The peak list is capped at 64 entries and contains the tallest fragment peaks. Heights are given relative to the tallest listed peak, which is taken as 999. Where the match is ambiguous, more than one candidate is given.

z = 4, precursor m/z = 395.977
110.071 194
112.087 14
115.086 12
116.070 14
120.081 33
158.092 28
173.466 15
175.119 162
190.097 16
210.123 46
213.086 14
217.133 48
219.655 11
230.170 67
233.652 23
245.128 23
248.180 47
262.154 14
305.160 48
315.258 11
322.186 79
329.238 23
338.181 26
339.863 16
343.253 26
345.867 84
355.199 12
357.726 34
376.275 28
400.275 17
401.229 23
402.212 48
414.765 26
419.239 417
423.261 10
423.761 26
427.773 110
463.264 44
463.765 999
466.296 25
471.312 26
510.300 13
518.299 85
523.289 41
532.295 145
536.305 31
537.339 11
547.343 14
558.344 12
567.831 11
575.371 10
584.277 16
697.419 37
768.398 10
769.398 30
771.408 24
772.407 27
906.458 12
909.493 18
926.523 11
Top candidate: [+229.1629]-IQSRPDHVPFR (confidence 0.99)
Molecular formula: C68[13C]4H114N21[15N]O18 | Cleavages seen: 9 of 10 | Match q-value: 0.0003 | Source protein: Uncharacterized protein (CTHT_0063550, G0SEF4) | Location: 177-187 | Taxon: Chaetomium thermophilum | Neutral mass: 1579.879 Da
Annotated peaks:
110.071 194 imm. H
112.087 14 imm. R-NH3
115.086 12 n/a
116.070 14 n/a
120.081 33 imm. F
158.092 28 y1-NH3
173.466 15 n/a
175.119 162 y1
190.097 16 n/a
210.123 46 y3++
213.086 14 internal PD
217.133 48 internal PF-CO
219.655 11 n/a
230.170 67 cleaved tag
233.652 23 n/a
245.128 23 internal PF
248.180 47 n/a
262.154 14 n/a
305.160 48 y2-NH3
315.258 11 a1
322.186 79 y2
329.238 23 n/a
338.181 26 n/a
339.863 16 n/a
343.253 26 b1
345.867 84 n/a
355.199 12 b7+++
357.726 34 b4++
376.275 28 n/a
400.275 17 n/a
401.229 23 y3-H2O
402.212 48 y3-NH3
414.765 26 n/a
419.239 417 y3
423.261 10 n/a
423.761 26 n/a
427.773 110 n/a
463.264 44 n/a
463.765 999 b6++
466.296 25 n/a
471.312 26 b2
510.300 13 n/a
518.299 85 n/a
523.289 41 b7-H2O++
532.295 145 b7++
536.305 31 n/a
537.339 11 n/a
547.343 14 n/a
558.344 12 b3
567.831 11 n/a
575.371 10 n/a
584.277 16 n/a
697.419 37 b4-NH3
768.398 10 n/a
769.398 30 n/a
771.408 24 n/a
772.407 27 n/a
906.458 12 n/a
909.493 18 b6-NH3
926.523 11 b6

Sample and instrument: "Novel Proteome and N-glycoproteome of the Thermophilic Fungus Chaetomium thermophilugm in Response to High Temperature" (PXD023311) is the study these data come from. organism=Thermochaetoides thermophila. The sample: strain: CGMCC 3.17990; material: mycelium; medium: CCM medium; time: 3 days growth; temperature: 30, 50 and 55 °C mixed in one TMT set; fraction: 4. The protein sample was treated with trypsin for digestion. These are HCD spectra acquired on Q Exactive Plus.